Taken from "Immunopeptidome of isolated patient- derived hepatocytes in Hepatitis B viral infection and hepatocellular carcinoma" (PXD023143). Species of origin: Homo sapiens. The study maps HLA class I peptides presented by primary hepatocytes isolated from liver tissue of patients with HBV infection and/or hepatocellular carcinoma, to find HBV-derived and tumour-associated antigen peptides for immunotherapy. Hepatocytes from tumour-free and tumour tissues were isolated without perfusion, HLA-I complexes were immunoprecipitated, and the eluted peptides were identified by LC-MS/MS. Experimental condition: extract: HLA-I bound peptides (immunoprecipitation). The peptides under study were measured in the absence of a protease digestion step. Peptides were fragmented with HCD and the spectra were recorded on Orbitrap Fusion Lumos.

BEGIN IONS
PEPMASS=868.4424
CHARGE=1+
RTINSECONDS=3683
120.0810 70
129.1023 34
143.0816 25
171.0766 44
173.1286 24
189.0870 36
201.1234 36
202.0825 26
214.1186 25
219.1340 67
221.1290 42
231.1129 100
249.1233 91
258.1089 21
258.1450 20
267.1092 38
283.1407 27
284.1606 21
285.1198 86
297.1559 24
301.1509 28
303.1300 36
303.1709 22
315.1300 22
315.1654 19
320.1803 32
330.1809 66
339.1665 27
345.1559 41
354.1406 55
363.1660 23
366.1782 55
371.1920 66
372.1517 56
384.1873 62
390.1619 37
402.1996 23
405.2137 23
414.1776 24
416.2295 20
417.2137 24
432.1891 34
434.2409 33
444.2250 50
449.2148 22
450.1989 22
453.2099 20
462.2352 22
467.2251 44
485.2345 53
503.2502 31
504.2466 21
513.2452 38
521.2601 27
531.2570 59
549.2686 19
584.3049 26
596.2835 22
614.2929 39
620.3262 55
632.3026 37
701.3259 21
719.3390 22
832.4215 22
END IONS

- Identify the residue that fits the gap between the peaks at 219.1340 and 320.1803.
  The match is threonine (T): gap 101.0463, residue mass 101.0477.

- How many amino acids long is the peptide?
  9 amino acid residues.

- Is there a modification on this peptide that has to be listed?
  None.

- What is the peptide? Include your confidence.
  FTVGGSTSL 99%

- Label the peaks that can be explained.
  Imm-F (120.0810); y2-H2O (201.1234); int GGS (202.0825); int VGG (214.1186); y2 (219.1340); a2 (221.1290); b2 (249.1233); int TVG (258.1450); int VGGS (301.1509); int GGST (303.1300); int TVGG (315.1654); y3 (320.1803); b4 (405.2137); a5 (434.2409); b5-H2O (444.2250); b5 (462.2352); y6-H2O (503.2502); y6 (521.2601); b6-H2O (531.2570); b6 (549.2686); y7 (620.3262); b7-H2O (632.3026); b8-H2O (719.3390)